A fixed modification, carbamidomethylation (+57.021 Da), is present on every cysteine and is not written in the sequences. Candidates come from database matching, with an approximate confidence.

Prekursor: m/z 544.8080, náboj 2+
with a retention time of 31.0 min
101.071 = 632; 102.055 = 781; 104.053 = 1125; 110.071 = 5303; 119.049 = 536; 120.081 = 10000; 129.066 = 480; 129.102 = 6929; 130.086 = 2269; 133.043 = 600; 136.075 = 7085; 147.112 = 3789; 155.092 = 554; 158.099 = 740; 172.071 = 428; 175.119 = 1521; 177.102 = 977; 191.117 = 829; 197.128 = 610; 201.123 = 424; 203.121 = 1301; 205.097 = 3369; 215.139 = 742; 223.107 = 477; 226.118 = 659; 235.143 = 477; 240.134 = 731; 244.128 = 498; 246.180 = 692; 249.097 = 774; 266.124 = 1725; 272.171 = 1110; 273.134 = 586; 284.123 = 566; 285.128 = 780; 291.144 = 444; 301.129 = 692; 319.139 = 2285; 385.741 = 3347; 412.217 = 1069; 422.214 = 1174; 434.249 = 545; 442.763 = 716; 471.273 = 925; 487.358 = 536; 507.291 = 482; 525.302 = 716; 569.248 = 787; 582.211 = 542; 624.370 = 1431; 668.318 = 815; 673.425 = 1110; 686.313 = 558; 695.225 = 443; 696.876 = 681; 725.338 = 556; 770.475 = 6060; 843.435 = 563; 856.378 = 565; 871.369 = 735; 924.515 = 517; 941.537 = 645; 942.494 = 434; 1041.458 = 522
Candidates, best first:
1. FGNPGEKLVK - 99%
Precursor error: -1.1 ppm | Bonds covered: 7 of 9 | Protein's organism: Homo sapiens | Observed mass: 1087.601 Da
What each peak is: Imm-F 120.081, y1-H2O 129.102, y7 770.475, y1 147.112, b2 205.097, y7 2+ 385.741, b3 319.139, y1-NH3 130.086, int PGEKLV 624.370, y6 673.425, int PGEK 412.217, a2 177.102, y9 2+ 471.273, Imm-E 102.055, y8 2+ 442.763, int PGEKL 525.302, b3-H2O 301.129, y2 246.180, y9 941.537, int PGE 284.123, b8 843.435, y8-NH3 2+ 434.249, y4 487.358, y9-NH3 924.515, a3 291.144, b9 942.494, int GN 172.071

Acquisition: Sample organism: Homo sapiens. Sample conditions: method: strong cation exchange fractionation; extract: strong cation exchange peptide fraction; fraction: SCX fraction X. The sample was digested using trypsin. Ion dissociation was performed by HCD.